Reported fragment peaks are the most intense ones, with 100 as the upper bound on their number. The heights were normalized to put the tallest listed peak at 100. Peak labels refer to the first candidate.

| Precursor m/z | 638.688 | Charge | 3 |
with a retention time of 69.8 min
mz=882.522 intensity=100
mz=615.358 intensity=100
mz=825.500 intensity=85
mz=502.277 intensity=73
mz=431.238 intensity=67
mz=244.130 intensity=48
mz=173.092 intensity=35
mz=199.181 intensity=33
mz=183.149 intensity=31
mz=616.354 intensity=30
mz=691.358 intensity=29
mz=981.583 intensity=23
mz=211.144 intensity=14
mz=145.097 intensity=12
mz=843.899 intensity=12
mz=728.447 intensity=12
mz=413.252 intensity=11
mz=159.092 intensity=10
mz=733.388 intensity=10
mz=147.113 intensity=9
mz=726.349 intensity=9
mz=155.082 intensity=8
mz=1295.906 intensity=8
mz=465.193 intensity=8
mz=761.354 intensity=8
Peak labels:
431.238 → y4
502.277 → y5 +A
615.358 → y6 +I
728.447 → y7 +I
825.500 → y8 +P
413.252 → y8^2
882.522 → y9 +G
981.583 → y10 +V
173.092 → b2 +TA
244.130 → b3 +A
733.388 → b8
155.082 → b2-18
145.097 → a2
183.149 → int(PI-28)
211.144 → int(PI)
Likeliest peptide: TAALFSAAAEVGPIIAGAQR
ID confidence: 0.99
Modifications: none | Chemical formula: C85H140N24O26 | Calculated mass: 1913.0371 Da | Share of listed intensity explained: 80% | Cleavages seen: 10 of 19 | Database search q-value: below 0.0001 | From protein: Octaprenyl diphosphate synthase (BruAb1_0424, Q57EW4) | Location: 185-204 | Protein's organism: Brucella abortus | Precursor neutral mass: 1913.042 Da

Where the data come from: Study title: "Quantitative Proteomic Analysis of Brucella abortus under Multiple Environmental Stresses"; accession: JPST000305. Organism: Brucella abortus. Sample conditions: strain: 104-M; material: cells. Peptides were produced with trypsin as the protease. What were the spectra measured on? Q Exactive.